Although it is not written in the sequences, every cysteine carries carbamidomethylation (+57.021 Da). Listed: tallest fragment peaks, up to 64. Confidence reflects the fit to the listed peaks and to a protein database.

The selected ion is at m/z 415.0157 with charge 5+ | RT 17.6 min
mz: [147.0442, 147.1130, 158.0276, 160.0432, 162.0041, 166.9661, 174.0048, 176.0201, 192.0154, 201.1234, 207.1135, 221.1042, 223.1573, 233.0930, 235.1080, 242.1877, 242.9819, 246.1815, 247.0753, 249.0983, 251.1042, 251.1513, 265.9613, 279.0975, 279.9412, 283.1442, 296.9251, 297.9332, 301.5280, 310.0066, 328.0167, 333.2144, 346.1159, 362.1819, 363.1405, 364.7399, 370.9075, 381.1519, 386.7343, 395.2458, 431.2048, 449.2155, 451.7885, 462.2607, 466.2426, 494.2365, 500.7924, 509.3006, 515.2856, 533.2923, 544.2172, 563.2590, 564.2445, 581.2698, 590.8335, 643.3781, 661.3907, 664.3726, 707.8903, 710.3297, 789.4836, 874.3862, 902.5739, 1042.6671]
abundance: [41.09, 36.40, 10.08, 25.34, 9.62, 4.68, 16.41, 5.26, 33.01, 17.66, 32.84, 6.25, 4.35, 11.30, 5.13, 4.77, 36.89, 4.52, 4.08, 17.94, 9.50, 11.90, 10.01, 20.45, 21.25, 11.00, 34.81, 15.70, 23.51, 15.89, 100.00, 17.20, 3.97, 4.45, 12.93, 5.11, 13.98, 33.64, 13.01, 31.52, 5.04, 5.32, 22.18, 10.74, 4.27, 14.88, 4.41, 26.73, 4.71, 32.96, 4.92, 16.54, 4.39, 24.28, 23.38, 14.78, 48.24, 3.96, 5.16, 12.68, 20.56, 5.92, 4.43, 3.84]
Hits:
#1 YDQHLSFYDLKKAESVK (0.99)
Precursor error: -0.0 ppm
Intensity explained: 41%
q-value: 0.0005
Residues whose order the peaks leave open: Y1-D2, Q3-H4
Peak identities: 147.11 (y1), 246.18 (y2), 251.10 (a2), 279.10 (b2), 301.53 (y8(3+)), 333.21 (y3), 381.15 (internal DQH), 386.73 (y7-NH3(2+)), 395.25 (y7(2+)), 451.79 (y8(2+)), 462.26 (y4), 466.24 (internal QHLS), 494.24 (internal DQHL), 500.79 (y9-NH3(2+)), 509.30 (y9(2+)), 515.29 (y5-H2O), 533.29 (y5), 544.22 (b4), 590.83 (y10(2+)), 643.38 (y6-H2O), 661.39 (y6), 664.37 (y11(2+)), 707.89 (y12(2+)), 789.48 (y7), 902.57 (y8)

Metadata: Enzyme: trypsin. Instrument: Q Exactive HF; fragmentation: HCD.